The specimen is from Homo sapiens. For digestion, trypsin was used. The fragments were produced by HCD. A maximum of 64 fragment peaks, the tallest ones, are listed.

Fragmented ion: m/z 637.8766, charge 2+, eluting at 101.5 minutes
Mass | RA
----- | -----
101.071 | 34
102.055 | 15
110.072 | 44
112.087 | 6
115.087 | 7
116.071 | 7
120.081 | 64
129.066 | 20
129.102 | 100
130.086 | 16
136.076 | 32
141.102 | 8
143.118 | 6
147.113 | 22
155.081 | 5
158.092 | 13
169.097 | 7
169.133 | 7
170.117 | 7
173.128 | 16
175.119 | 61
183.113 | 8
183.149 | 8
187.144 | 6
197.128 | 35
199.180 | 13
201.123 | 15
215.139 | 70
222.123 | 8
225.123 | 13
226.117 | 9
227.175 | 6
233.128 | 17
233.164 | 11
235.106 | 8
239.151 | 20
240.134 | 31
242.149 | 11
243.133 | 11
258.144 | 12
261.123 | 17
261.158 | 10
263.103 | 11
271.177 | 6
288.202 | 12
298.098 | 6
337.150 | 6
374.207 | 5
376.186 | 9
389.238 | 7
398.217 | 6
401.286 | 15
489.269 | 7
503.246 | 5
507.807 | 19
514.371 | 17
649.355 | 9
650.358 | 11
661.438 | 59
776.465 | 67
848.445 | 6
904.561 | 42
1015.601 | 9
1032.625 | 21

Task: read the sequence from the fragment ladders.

The precursor sits at m/z 637.8766 with charge 2+, so the neutral mass is 1273.739 Da.

y ladder, starting at 19.018 for water plus a proton, read from the C-terminus:
y1 175.119: +156.101 = R
y2 288.202: +113.083 = L/I
y3 401.286: +113.084 = L/I
y4 514.371: +113.085 = L/I
y5 661.438: +147.067 = F
y6 776.465: +115.027 = D
y7 904.561: +128.096 = K
y8 1032.625: +128.064 = Q
Remaining mass between the last y ion and MH+: 242.12 = a mass that would fit E + L/I, or K + N, or N + Q

What the steps support is <242.12>QKDFLLLR; they leave the rest open. L is written for L/I.

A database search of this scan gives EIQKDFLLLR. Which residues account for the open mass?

Gap 242.12 -> EI (242.127)
The peptide's calculated mass is 1273.739 Da.

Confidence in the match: confident
Fragment assignments: 175.119: y1, 288.202: y2, 401.286: y3, 514.371: y4, 661.438: y5, 776.465: y6, 904.561: y7, 1032.625: y8, 243.133: b2, 158.092: y1-NH3, 271.177: y2-NH3, 1015.601: y8-NH3, 507.807: y8-H2O²⁺, 225.123: b2-H2O, 102.055: a1, 215.139: a2, 199.180: internal LL-CO, 227.175: internal LL, 233.164: internal FL-CO, 235.106: internal DF-CO, 242.149: internal IQ, 261.158: internal FL, 263.103: internal DF, 376.186: internal DFL, 489.269: internal DFLL, 101.071: imm Q, 112.087: imm R-NH3, 120.081: imm F